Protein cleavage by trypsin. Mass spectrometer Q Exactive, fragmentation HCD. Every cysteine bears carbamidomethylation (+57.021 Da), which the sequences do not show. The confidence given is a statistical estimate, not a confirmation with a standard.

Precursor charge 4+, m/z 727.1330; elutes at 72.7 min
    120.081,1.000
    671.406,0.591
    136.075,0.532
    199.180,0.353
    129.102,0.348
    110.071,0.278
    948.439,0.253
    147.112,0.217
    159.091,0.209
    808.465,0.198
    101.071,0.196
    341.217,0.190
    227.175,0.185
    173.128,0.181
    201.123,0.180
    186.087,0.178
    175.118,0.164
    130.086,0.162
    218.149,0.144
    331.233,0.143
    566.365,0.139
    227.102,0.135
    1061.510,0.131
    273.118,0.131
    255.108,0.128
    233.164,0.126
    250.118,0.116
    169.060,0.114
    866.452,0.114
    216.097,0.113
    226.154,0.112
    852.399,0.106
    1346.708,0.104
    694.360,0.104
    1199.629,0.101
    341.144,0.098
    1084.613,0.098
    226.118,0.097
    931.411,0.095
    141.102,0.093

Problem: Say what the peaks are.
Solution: F immonium at 120.081, y6 at 671.406, Y immonium at 136.075, a2 at 199.180, y1-H2O at 129.102, H immonium at 110.071, b8 at 948.439, y1 at 147.112, y7 at 808.465, Q immonium at 101.071, b3 at 341.217, b2 at 227.175, y2-NH3 at 201.123, internal GQ at 186.087, y1-NH3 at 130.086, y2 at 218.149, y3 at 331.233, internal GQS at 273.118, internal GQS-H2O at 255.108, y15++ at 866.452, internal SQ at 216.097, internal PK at 226.154, y11 at 1346.708, y10 at 1199.629, y9 at 1084.613, b8-NH3 at 931.411

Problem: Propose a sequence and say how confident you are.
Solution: ILNYSQNDLIGQSLFDYLHPKDIAK (99%)

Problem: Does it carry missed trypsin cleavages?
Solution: The chain stayed uncut after K21, which makes 1.

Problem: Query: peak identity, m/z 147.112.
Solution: The peak at m/z 147.112 is the ion y1, which here means the last residue (K), charge 1+.

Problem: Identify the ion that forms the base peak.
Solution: Identity of m/z 120.081: F immonium - the immonium ion of phenylalanine.